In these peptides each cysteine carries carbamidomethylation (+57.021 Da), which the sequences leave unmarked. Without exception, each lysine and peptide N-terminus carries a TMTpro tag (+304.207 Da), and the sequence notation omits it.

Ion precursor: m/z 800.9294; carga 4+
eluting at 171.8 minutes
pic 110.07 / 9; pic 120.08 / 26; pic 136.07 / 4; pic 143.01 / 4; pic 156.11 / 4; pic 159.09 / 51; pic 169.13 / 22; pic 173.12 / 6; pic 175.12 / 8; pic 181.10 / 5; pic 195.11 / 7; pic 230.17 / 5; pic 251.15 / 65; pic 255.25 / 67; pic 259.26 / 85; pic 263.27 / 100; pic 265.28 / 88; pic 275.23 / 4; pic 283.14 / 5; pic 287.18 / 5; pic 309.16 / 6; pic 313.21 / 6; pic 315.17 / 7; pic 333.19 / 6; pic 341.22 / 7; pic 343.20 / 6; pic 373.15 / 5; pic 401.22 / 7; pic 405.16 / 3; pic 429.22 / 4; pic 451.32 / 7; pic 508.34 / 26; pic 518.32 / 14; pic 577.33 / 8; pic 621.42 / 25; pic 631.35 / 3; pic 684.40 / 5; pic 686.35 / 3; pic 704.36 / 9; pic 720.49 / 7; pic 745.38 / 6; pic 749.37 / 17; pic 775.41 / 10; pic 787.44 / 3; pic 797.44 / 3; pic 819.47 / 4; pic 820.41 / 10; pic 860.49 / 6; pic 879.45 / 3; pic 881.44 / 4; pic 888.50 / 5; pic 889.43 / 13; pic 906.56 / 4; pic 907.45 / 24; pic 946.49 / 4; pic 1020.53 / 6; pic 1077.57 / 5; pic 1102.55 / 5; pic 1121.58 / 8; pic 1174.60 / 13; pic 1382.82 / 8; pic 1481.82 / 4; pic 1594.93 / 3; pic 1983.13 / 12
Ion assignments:
159.09 Imm-W
508.34 y2
621.42 y3
907.45 b7
749.37 b5
889.43 b7-H2O
1983.13 y15
820.41 b6
1121.58 b9
577.33 b3
451.32 y1
720.49 y4
1020.53 b8
787.44 y11-NH3++
879.45 a7
Top hit: SGQGDASLTPPPTPVDLELDWVLGK 90%
Mods: only the fixed ones; Calculated monoisotopic mass: 3199.7262 Da; Mass error: -11.8 ppm; Share of listed intensity explained: 24%; Observed mass: 3199.688 Da; Residues the ladder does not order: S1-Q3, G4-D5, P11-W21

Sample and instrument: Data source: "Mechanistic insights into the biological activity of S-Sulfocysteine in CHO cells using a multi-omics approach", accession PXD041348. The sample was sourced from Cricetulus griseus. Recorded for this sample: run type: fraction series; strain: CHO-K1 GS; material: cells; extract: tryptic peptides, high pH reversed-phase fraction; fraction: fraction 3. The proteins were cleaved with trypsin. Instrument of acquisition: timsTOF Pro.